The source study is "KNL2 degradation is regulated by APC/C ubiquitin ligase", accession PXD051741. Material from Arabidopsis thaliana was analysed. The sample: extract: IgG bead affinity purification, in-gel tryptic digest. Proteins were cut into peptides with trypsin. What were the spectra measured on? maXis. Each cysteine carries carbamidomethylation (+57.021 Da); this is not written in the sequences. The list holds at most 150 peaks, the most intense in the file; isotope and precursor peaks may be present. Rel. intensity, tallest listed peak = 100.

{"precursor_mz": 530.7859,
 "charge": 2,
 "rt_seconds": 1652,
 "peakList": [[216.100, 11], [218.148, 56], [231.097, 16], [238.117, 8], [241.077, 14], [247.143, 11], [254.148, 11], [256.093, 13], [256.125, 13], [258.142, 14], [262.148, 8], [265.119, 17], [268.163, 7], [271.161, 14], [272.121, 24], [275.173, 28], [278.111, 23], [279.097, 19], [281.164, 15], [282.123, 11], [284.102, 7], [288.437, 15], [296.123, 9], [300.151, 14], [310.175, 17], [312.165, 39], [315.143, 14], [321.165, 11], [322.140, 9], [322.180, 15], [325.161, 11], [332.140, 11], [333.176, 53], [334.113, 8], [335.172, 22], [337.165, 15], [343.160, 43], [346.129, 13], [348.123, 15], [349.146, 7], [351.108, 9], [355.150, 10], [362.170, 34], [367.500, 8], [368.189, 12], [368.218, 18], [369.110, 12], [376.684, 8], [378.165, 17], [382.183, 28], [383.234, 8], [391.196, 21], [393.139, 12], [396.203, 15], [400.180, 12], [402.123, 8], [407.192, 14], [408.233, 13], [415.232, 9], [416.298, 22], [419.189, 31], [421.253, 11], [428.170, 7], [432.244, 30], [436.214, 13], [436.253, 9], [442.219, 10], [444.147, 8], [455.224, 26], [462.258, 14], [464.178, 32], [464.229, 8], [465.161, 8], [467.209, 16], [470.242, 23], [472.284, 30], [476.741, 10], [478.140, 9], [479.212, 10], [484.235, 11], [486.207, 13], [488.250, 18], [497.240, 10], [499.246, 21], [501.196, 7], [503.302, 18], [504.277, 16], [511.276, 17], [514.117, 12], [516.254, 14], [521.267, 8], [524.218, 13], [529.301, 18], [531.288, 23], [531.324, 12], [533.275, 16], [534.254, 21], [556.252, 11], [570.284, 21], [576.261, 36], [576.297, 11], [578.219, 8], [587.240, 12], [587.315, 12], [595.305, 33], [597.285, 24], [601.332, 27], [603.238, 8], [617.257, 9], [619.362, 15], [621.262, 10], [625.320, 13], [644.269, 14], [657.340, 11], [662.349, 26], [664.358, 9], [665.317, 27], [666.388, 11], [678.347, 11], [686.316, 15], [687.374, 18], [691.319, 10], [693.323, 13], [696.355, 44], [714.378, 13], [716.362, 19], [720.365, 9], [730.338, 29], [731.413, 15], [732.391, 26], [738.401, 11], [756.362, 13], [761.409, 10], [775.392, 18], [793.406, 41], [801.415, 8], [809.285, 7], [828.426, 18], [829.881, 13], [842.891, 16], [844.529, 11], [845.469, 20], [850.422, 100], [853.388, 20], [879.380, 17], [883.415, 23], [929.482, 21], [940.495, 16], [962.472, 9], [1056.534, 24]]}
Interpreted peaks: [(218.148, "y2 +AK"), (333.176, "y3 +D"), (432.244, "y4 +V"), (595.305, "y5 +Y"), (696.355, "y6 +T"), (793.406, "y7 +P"), (850.422, "y8 +G"), (268.163, "b3 +IPG"), (678.347, "y6-18"), (775.392, "y7-18"), (929.482, "y9-18")]
Match: IPGPTYVDAK
Confidence in the match: 99%
Alternative assignments: -
Molecular formula: C49H77N11O15
Error: -2.7 ppm
Matched intensity: 16%
Bond coverage: 7 of 9
Neutral mass: 1059.557 Da
Order taken from the database: I1-P2, A9-K10